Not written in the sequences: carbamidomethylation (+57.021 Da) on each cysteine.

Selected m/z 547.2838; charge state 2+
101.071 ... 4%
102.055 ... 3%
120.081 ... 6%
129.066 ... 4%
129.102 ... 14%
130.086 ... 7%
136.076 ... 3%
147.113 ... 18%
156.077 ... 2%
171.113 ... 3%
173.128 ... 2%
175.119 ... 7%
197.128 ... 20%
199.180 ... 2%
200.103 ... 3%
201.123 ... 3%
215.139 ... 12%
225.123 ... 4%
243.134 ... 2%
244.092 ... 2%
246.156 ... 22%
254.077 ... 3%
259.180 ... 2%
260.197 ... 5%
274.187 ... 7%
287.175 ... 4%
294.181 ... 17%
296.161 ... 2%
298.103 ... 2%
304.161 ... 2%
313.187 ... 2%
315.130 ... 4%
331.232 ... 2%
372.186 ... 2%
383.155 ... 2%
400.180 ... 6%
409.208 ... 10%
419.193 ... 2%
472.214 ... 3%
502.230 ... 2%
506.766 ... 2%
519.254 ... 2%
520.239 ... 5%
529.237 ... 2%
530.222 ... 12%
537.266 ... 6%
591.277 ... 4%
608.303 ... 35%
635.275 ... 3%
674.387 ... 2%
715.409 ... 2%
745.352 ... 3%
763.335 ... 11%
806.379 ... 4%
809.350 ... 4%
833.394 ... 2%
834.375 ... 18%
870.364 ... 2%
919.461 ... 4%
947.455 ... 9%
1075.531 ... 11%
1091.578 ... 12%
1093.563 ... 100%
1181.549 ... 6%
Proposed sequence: (+42.01)-RSDAYQALK, 40%; something else, 60%
Measured neutral mass: 1092.553 Da
Matched peaks: prec (1093.563); y1 (147.113); b7 (834.375); y1-H2O (129.102); b6 (763.335); b8 (947.455); y1-NH3 (130.086); y2 (260.197); a8 (919.461); a7 (806.379); imm(Q) (101.071); b5 (635.275); imm(Y) (136.076); b4 (472.214); y3 (331.232)

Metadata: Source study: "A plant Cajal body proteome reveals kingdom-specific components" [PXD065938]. The biological material was derived from Nicotiana benthamiana. Experimental condition: material: leaf nuclear fractions and isolated Cajal bodies; extract: fluorescence-activated sorted nuclei and particles, crosslink reversed; method: label-free, Orbitrap Exploris 480, top20 HCD; pooled peak list. Digestion was done with trypsin. Processing: isotope clusters collapsed and converted to charge 1; other peaks left as measured.